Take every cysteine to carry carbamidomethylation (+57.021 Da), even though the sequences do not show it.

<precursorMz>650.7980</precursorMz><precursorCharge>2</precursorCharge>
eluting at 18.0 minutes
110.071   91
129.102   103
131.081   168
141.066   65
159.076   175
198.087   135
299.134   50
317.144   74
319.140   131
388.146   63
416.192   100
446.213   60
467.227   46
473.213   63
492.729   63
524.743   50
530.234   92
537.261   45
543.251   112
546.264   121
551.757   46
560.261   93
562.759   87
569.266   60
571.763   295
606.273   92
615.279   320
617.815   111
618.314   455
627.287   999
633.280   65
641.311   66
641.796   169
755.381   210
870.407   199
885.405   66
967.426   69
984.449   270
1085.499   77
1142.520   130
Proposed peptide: ASGTNDKPGGPHY
ID confidence: 0.99
Precursor mass error: -2.3 ppm
Intensity explained: 79%
Backbone bonds with an ion: 12 of 12
Species: Homo sapiens
Measured neutral mass: 1299.581 Da
Residues the ladder does not order: none
Peak annotations: 110.07 is Imm-H | 131.08 is a2 | 141.07 is b2-H2O | 159.08 is b2 | 198.09 is b3-H2O | 299.13 is b4-H2O | 317.14 is b4 | 319.14 is y2 | 388.15 is internal GTND | 416.19 is y3 | 446.21 is internal PGGPH | 473.21 is y4 | 492.73 is y9++ | 530.23 is y5 | 543.25 is y10++ | 560.26 is b12++ | 562.76 is y11-H2O++ | 571.76 is y11++ | 606.27 is y12-H2O++ | 615.28 is y12++ | 627.29 is y6 | 641.80 is precursor-H2O++ | 755.38 is y7 | 870.41 is y8 | 885.41 is b10 | 967.43 is y9-NH3 | 984.45 is y9 | 1085.50 is y10 | 1142.52 is y11

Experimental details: Taxonomy: Homo sapiens. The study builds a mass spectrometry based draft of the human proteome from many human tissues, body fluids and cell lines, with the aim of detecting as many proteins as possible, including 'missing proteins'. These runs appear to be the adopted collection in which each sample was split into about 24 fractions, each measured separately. The technique used to fragment the peptides was HCD.